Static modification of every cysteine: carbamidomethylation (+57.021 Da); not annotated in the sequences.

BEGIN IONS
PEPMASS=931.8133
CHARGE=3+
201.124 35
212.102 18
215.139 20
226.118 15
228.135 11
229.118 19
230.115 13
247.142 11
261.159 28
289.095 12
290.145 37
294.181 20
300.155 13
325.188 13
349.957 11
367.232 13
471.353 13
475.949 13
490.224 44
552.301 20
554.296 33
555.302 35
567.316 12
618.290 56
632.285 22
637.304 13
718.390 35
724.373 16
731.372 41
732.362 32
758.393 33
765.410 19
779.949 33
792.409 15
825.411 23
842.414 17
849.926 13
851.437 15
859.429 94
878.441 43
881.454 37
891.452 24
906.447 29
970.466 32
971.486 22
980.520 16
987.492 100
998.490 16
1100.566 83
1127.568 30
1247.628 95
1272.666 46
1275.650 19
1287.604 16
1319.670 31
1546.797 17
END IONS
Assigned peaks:
  290.145 y2 +DR
  490.224 y4 +AE
  618.290 y5 +Q
  731.372 y6 +L
  859.429 y7 +Q
  987.492 y8 +Q
  1100.566 y9 +L
  1247.628 y10 +F
  289.095 b2 +CQ
  724.373 b13++
  1546.797 b14 +V
  842.414 y7-NH3
  970.466 y8-NH3
  851.437 y15-NH3++
  632.285 b5-H2O
  971.486 b8-NH3
  637.304 b11-H2O++
  201.124 LS internal
  215.139 TL internal
  261.159 FL internal
Candidate peptides:
#1 CQFTLKPLSDTVGVFLQQLQAEDR [0.90]
PTMs: only the fixed ones | Formula: C123H197N33O39S | Mass error: +0.5 ppm | Bond coverage: 10 of 23

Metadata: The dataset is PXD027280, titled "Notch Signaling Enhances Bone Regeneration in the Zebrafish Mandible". The sample analysed here came from Danio rerio. Conditions of this sample: material: regenerating mandible tissue. Peptides were generated by digestion with trypsin. Instrument for these spectra: Q Exactive HF. Processing: isotope clusters collapsed and converted to charge 1; other peaks left as measured.